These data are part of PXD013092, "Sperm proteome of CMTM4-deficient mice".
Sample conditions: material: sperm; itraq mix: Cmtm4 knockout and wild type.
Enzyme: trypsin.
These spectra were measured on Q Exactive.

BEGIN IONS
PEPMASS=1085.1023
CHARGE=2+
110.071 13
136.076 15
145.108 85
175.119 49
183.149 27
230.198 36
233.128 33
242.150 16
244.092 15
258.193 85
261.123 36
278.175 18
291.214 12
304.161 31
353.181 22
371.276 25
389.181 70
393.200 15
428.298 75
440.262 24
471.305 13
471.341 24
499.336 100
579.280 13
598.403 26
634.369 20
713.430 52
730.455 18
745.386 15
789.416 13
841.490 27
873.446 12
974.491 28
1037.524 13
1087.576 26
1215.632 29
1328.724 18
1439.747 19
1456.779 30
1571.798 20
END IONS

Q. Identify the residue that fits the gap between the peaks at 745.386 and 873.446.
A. The spacing comes out at 128.060. That corresponds to glutamine (Q), residue mass 128.059.

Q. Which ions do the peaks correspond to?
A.
175.119 → y1 +R
304.161 → y2 +E
745.386 → y6
873.446 → y7 +Q
974.491 → y8 +T
1087.576 → y9 +L
1215.632 → y10 +Q
1328.724 → y11 +I
1456.779 → y12 +Q
1571.798 → y13 +D
258.193 → b1 +[+144.1021]-I
371.276 → b2 +I
428.298 → b3 +G
499.336 → b4 +A
598.403 → b5 +V
713.430 → b6 +D
841.490 → b7 +Q
1439.747 → y12-NH3
230.198 → a1
471.341 → a4
242.150 → int. QI
244.092 → int. DQ
145.108 → intact tag

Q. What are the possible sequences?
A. [+144.1021]-IIGAVDQIQLTQAQLEER
Estimated confidence: almost certain, 99%